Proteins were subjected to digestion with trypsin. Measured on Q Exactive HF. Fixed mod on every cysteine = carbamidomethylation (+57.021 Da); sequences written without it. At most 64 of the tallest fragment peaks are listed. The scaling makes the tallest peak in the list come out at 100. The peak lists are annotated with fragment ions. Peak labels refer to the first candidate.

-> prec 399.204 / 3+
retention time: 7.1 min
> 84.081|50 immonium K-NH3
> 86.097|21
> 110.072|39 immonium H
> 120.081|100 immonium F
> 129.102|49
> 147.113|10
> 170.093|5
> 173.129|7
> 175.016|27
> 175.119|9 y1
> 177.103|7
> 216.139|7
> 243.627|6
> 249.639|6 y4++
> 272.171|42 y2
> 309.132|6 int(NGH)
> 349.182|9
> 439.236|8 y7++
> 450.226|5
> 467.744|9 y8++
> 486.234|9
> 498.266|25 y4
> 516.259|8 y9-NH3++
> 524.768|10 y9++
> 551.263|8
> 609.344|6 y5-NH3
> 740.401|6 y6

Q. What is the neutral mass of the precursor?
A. 1194.590 Da, found by subtracting 1.00728 from the m/z and multiplying the difference by 3.

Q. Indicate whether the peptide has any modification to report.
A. The answer is no.

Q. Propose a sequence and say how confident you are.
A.
1) FNGHNKPEPR	very strong

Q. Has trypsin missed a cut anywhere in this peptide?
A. Zero missed sites.